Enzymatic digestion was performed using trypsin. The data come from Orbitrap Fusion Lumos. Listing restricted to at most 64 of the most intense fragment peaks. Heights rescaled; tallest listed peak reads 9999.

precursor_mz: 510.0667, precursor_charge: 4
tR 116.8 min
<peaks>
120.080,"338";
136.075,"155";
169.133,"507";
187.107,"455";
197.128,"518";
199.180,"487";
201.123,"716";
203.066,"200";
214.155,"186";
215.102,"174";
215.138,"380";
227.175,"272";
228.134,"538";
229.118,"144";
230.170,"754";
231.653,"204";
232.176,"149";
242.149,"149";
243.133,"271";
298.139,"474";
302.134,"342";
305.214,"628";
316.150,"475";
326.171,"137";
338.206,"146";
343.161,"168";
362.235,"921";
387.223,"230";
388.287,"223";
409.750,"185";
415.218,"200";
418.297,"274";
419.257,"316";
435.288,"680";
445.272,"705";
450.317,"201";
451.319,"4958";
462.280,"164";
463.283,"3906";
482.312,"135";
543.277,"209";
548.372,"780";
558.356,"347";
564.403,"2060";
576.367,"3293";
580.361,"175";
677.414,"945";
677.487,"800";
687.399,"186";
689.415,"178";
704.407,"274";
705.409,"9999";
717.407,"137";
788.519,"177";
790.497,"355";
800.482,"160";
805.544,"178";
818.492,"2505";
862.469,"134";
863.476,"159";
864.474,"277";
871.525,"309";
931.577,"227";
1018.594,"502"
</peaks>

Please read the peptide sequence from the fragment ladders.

Precursor record: m/z 510.0667 | charge 4+ | neutral mass 2036.238 Da.

y ions, from the C-terminus, starting at water plus a proton (19.018):
y1 451.319: +432.301 = K(+304.21)
y2 564.403: +113.084 = L/I
y3 677.487: +113.084 = L/I
y4 805.544: +128.057 = Q
The whole peptide (MH+) lies 1231.70 above the last y ion, matching unidentified residues

b fragments, read from the N-terminus, starting with one proton (1.007):
b1 362.235: +361.228 = G with the terminal +304.21
b2 463.283: +101.048 = T
b3 576.367: +113.084 = L/I
b4 705.409: +129.042 = E
b5 818.492: +113.083 = L/I
b6 931.577: +113.085 = L/I

Given the precursor mass, the b ion at 931.577 and the y ion at 805.544 break bonds that are 301.13 apart: unidentified residues

From these steps alone: [TMTpro]-GTLELL<gap 301.13>QLLK[TMTpro]. L stands for leucine or isoleucine, which have the same mass.

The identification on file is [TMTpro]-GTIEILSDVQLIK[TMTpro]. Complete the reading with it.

SDV weighs 301.127, for the gap of 301.13.
Total: 2036.238 Da calculated, 2036.238 Da from the precursor.

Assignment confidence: 0.99
Fragment matches: 451.32: y1, 564.40: y2, 677.49: y3, 805.54: y4, 362.24: b1, 463.28: b2, 576.37: b3, 705.41: b4, 818.49: b5, 931.58: b6, 788.52: y4-NH3, 445.27: b2-H2O, 558.36: b3-H2O, 687.40: b4-H2O, 800.48: b5-H2O, 435.29: a2, 548.37: a3, 677.41: a4, 790.50: a5, 187.11: int DV-CO, 197.13: int TI-H2O, 199.18: int IL-CO, 201.12: int LS, 203.07: int SD, 214.16: int QL-CO, 215.10: int DV, 215.14: int TI, 227.18: int IL, 228.13: int VQ, 242.15: int QL, 243.13: int IE, 298.14: int LSD-H2O, 302.13: int SDV, 316.15: int LSD, 343.16: int DVQ, 415.22: int LSDV, 305.21: cleaved tag